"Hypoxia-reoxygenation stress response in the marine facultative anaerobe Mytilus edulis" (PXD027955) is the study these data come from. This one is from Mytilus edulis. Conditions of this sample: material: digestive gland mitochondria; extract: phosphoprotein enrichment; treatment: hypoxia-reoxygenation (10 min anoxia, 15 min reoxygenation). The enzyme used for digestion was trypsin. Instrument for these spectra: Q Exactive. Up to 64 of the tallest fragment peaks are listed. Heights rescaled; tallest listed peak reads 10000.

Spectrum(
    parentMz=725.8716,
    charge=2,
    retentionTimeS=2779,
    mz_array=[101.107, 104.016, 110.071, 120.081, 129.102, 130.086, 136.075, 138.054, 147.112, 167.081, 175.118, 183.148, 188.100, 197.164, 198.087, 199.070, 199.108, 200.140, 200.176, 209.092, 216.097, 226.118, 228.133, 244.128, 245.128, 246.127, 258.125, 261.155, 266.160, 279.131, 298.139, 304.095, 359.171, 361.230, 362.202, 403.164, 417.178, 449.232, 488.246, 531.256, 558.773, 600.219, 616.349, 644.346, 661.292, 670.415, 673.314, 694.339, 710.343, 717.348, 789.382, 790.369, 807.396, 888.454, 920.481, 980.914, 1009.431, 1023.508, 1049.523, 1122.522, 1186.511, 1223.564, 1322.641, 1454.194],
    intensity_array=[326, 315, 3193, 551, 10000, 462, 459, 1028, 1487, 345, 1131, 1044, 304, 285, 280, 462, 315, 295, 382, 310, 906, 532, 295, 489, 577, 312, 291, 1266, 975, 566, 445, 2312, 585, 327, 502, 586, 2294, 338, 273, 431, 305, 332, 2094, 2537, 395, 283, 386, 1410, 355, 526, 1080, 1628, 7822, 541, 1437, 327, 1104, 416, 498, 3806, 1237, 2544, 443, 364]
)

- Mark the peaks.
  147.112 (y1); 261.155 (y2); 362.202 (y3); 449.232 (y4); 710.343 (y6); 807.396 (y7); 920.481 (y8); 1049.523 (y9); 1223.564 (y10); 1322.641 (y11); 531.256 (b4); 644.346 (b5); 888.454 (b7); 129.102 (y1-H2O); 130.086 (y1-NH3); 244.128 (y2-NH3); 789.382 (y7-H2O); 790.369 (y7-NH3); 101.107 (a1); 200.176 (a2); 616.349 (a5); 717.348 (precursor-NH3^2+); 359.171 (internal PFN); 403.164 (internal VC[Propionamide]E); 417.178 (internal C[Propionamide]EI); 661.292 (internal PFNSTN); 120.081 (F immonium)

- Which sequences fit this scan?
  KVC[Propionamide]EIPFNSTNK
Match probability: 90%

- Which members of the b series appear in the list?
  b4, b5 and b7.

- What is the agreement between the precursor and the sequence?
  The calculated m/z is 725.8716, so the error is 0.0 ppm.

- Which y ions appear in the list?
  y1, y2, y3, y4, y6, y7, y8, y9, y10 and y11.